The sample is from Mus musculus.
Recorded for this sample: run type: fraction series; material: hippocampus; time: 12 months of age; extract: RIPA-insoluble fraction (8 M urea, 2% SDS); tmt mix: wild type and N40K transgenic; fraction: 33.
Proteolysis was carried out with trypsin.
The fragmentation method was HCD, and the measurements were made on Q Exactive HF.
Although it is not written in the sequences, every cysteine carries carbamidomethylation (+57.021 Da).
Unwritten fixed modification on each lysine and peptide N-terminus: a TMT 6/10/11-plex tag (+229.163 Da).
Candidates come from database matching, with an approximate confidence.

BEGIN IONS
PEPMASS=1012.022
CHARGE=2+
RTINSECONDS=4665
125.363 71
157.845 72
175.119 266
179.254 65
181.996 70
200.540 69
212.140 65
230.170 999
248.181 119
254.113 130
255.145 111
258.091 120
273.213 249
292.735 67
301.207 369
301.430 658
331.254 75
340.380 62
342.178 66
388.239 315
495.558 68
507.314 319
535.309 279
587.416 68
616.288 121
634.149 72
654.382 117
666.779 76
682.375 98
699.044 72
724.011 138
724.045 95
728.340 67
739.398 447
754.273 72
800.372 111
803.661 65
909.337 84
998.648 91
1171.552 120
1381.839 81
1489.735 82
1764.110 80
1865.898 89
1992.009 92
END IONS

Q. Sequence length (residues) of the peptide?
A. 18 residues.

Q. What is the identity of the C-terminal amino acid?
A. Residue: arginine (R).

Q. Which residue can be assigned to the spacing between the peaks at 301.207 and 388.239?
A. Gap of 87.032 observed, consistent with residue mass 87.032 for serine (S).

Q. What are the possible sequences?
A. ASFFGIGGAVSPSPCSPR 99%

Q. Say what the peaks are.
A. y1 (175.119) | intact tag (230.170) | y2-NH3 (255.145) | int. PC (258.091) | a1 (273.213) | b1 (301.207) | y3-NH3 (342.178) | b2 (388.239) | a3 (507.314) | b3 (535.309) | y5 (616.288) | a4 (654.382) | b4 (682.375) | b5 (739.398) | y7 (800.372) | y12 (1171.552)

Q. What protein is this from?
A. Serine/threonine-protein kinase Nek1 (Nek1, P51954), residues 422 to 439.

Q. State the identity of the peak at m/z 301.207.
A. m/z 301.207 is due to b1, that is, the first residue (A), charge 1+.